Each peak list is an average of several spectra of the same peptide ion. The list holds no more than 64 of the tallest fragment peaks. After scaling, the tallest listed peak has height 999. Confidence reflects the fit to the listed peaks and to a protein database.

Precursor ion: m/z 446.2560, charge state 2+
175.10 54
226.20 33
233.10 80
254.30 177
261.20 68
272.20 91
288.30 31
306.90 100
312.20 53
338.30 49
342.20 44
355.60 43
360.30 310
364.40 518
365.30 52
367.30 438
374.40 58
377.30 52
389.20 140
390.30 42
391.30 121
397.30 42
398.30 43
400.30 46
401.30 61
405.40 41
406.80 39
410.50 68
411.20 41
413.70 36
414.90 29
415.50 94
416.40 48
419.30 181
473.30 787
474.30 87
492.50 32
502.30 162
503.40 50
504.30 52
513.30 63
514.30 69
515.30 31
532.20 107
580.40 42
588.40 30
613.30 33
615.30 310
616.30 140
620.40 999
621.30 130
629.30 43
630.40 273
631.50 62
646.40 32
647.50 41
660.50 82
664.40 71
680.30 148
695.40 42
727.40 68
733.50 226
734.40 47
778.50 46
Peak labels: y1 (175.10); y3 (360.30); y4 (473.30); y5 (620.40); y6 (733.50); y6(2+) (367.30); b3 (272.20); b4 (419.30); b6 (646.40); y3-H2O (342.20); b3-H2O (254.30); b4-H2O (401.30); b5-H2O (514.30); b6-NH3 (629.30); a4 (391.30); y4 M+1 (474.30); b5-H2O M+1 (515.30); y5 M+1 (621.30); y6 M+1 (734.40)
Top hit: ASLFINAR 99%
Elemental formula: C40H66N12O11
Matched intensity: 52%
Taxon: Escherichia coli
Order not fixed by the main ion series: A1-S2

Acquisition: Source species: Escherichia coli. Fragmentation by CID. Expect fragment mass errors of up to 0.5 m/z.